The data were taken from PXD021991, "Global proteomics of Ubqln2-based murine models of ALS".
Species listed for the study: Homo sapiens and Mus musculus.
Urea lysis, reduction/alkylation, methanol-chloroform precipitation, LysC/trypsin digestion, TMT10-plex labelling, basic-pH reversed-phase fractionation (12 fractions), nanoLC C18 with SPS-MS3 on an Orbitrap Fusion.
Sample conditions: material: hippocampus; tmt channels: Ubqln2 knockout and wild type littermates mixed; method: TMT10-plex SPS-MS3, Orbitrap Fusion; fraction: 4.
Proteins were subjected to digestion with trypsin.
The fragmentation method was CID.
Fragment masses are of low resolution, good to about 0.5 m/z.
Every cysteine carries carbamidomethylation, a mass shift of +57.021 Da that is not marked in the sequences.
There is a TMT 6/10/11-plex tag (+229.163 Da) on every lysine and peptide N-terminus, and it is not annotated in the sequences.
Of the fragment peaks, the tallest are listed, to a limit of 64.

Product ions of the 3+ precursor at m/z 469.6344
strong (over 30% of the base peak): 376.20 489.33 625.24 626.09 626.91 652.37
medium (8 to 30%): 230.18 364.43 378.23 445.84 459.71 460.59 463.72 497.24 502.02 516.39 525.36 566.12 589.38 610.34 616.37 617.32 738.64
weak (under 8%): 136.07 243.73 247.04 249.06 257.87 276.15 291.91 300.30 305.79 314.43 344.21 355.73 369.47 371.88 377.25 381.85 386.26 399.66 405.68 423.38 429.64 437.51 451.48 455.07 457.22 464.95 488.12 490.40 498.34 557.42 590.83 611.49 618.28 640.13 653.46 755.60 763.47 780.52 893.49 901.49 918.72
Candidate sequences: {"RQLQYLK": "99%"}
Modified residues: only the fixed ones | Formula: C59[13C]8H113N15[15N]2O15 | Monoisotopic mass: 1405.8811 Da | Explained intensity: 34% | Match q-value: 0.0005 | From protein: Paralemmin-1 (Palm, Q9Z0P4) | Position in protein: 40-46 | Species: Mus musculus | Precursor neutral mass: 1405.881 Da | Residues whose order the peaks leave open: none
Annotated peaks:
ion	m/z
Imm-Y	136.07
y1	376.20
y1 isotope	377.25
b4^2+	378.23
b1	386.26
b5^2+	459.71
precursor-H2O^3+	463.72
y2	489.33
y2 isotope	490.40
b2-NH3	497.24
b2-NH3 isotope	498.34
b6^2+	516.39
b3-NH3	610.34
b3-NH3 isotope	611.49
y3	652.37
y3 isotope	653.46
b4	755.60
y4	780.52
y5	893.49